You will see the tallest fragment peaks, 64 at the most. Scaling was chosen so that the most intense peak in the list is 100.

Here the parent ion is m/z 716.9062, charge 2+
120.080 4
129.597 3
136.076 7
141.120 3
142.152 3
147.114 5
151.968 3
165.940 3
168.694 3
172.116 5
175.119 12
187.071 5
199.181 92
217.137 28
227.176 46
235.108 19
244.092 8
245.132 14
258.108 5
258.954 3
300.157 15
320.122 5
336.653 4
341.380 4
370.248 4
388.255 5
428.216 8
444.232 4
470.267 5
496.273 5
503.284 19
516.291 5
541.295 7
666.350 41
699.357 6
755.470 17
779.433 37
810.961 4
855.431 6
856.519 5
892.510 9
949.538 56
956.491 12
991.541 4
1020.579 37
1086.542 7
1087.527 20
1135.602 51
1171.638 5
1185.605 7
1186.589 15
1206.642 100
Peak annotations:
| m/z | ion |
|---|---|
| 147.114 | y1 |
| 388.255 | y3 |
| 503.284 | y4 |
| 666.350 | y5 |
| 779.433 | y6 |
| 892.510 | y7 |
| 949.538 | y8 |
| 1020.579 | y9 |
| 1135.602 | y10 |
| 1206.642 | y11 |
| 227.176 | b2 |
| 541.295 | b6 |
| 370.248 | y3-H2O |
| 199.181 | a2 |
| 187.071 | int. AD |
| 244.092 | int. DQ |
| 258.108 | int. ADA |
| 300.157 | int. LAD |
| 136.076 | Y immonium |
Candidates:
  ILADAGLLYDQLK (prob. 0.50)
  LLADAGLLYDQLK (prob. 0.50)
Mass alone cannot separate the I and L versions.

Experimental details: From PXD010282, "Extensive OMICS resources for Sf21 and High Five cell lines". Species listed for the study: Spodoptera frugiperda and Trichoplusia ni. Conditions of this sample: strain: High Five; material: cells; extract: tryptic peptides, high pH reversed-phase prefractionated; method: MaxQuant Andromeda peak list, HCD FTMS. Cleaved with trypsin. Note that fragments of known charge are reported as if singly charged.